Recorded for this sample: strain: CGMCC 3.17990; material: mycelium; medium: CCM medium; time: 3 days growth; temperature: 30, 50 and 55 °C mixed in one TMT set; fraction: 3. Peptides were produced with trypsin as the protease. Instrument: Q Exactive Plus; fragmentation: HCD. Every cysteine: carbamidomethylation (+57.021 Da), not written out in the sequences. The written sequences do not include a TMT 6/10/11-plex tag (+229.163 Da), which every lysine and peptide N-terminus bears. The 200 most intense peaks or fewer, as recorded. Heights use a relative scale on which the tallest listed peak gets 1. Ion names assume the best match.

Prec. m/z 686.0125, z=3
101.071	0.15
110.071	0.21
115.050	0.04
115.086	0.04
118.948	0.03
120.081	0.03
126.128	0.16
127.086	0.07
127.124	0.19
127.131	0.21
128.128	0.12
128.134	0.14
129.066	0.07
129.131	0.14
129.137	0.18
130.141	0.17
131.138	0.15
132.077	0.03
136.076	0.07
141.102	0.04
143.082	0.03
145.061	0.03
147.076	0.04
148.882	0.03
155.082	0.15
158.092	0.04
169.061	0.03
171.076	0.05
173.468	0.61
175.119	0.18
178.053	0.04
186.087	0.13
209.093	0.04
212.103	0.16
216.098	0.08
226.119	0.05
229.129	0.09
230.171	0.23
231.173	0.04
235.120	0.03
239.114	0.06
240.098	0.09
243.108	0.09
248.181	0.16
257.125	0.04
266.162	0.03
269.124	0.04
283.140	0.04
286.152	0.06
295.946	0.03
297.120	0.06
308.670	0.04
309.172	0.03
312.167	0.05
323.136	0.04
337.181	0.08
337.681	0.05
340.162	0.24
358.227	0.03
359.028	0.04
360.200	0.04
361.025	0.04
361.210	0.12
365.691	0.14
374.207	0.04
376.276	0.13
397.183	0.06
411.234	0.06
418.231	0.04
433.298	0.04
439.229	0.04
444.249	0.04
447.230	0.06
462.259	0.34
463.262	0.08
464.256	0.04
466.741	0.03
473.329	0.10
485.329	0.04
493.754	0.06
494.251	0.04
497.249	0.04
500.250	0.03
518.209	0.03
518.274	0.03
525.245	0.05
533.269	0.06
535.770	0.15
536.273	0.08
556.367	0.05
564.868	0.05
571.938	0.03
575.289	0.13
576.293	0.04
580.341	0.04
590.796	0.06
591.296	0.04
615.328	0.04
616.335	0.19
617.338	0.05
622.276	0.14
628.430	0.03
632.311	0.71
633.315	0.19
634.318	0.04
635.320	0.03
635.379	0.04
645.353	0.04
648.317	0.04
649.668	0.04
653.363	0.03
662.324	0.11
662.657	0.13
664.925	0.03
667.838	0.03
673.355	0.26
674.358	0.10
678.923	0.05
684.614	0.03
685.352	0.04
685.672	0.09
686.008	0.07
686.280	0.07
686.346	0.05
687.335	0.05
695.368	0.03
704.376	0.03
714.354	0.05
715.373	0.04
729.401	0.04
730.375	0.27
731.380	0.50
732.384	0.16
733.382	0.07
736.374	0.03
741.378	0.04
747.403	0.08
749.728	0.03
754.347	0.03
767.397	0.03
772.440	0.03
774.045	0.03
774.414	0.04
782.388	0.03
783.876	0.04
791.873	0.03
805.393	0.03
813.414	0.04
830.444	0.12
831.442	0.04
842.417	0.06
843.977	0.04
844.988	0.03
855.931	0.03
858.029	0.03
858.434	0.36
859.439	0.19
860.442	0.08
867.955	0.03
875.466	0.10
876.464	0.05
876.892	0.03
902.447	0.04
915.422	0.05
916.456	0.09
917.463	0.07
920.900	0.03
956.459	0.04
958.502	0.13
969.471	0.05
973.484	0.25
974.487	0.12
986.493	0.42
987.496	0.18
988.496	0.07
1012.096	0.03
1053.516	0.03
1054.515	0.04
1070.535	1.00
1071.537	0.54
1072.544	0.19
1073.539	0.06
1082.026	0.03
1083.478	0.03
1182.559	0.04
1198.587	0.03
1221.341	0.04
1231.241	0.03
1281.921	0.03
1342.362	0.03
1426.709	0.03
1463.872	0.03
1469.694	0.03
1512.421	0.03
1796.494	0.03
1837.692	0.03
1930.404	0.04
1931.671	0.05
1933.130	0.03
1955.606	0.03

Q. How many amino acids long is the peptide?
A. 20 residues in total.

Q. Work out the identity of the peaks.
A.
y1 175.119
y3 360.200
y4 447.230
y6 575.289
y7 632.311
y8 731.380
y10 916.456
y11 973.484
y12 1070.535
y12²⁺ 535.770
y13 1198.587
b1 361.210
b2 462.259
b4 616.335
b5 673.355
b6 730.375
b7 858.434
b8 986.493
y1-NH3 158.092
y2-NH3 286.152
y8-NH3 714.354
y9-NH3 842.417
y11-NH3 956.459
y12-NH3 1053.516
y13-H2O²⁺ 590.796
b2-H2O 444.249
b8-NH3 969.471
a7 830.444
a8 958.502
p³⁺ 686.008
int. GG 115.050
int. PG-CO 127.086
int. GA 129.066
int. SG 145.061
int. PG 155.082
int. GQ 186.087
int. PGG 212.103
int. GAS 216.098
int. QP 226.119
int. QQ-CO 229.129
int. GGQ 243.108
int. QQ 257.125
int. PGGG 269.124
int. QPG 283.140
int. QPGG 340.162
int. PGGGQ 397.183
int. PGGQV 439.229
int. PGGGQQ 525.245
Q immonium 101.071
whole tag 230.171
reporter 126.128
reporter 127.124
reporter 127.131
reporter 128.128
reporter 128.134
reporter 129.131
reporter 129.137
reporter 130.141
reporter 131.138
whole tag 13C 231.173
b2 13C 463.262
y12²⁺ 13C 536.273
y6 13C 576.293
y13-H2O²⁺ 13C 591.296
b4 13C 617.338
y7 13C 633.315
y7 13C2 634.318
y7 13C3 635.320
b5 13C 674.358
p³⁺ 13C 686.346
y8 13C 732.384
y8 13C2 733.382
a7 13C 831.442
b7 13C 859.439
b7 13C2 860.442
y10 13C 917.463
y11 13C 974.487
b8 13C 987.496
b8 13C2 988.496
y12 13C 1071.537
y12 13C2 1072.544
y12 13C3 1073.539

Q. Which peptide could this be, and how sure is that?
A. MTPGGGQQPGGQVGGASGQR
Posterior probability: 0.99
Could also be: none in contention